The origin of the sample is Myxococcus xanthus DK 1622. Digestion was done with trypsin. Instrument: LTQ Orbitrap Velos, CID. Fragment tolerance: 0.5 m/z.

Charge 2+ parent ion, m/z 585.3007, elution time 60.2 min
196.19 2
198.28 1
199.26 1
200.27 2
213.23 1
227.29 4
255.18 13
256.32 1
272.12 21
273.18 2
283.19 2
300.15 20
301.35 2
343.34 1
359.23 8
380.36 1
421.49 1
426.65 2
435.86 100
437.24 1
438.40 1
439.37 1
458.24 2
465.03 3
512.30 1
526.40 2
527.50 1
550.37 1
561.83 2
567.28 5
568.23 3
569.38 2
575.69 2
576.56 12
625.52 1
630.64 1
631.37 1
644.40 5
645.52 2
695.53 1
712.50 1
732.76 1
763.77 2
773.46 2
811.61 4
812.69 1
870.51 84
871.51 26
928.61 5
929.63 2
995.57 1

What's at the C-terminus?
Arginine, i.e. R.

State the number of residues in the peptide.
Residues: 10.

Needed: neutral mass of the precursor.
Neutral mass = 2 × (m/z − 1.00728) = 1168.587 Da.

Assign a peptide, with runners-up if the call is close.
- WLPEGEVPSR [confident]

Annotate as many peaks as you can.
435.86: y8++ | 870.51: y8 | 871.51: y8 isotope | 272.12: a2 | 300.15: b2 | 576.56: prec-H2O++ | 359.23: y3 | 644.40: y6 | 811.61: b7 | 773.46: y7 | 283.19: b2-NH3 | 458.24: y4 | 645.52: y6 isotope | 812.69: b7 isotope

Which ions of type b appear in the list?
b2 and b7.

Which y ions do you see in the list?
y3, y4, y6, y7 and y8.

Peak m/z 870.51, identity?
The ion observed at m/z 870.51 is y8. It represents the last 8 residues (PEGEVPSR), charge 1+.

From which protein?
Lipoprotein (MXAN_1063, Q1DDE9), residues 187 to 196.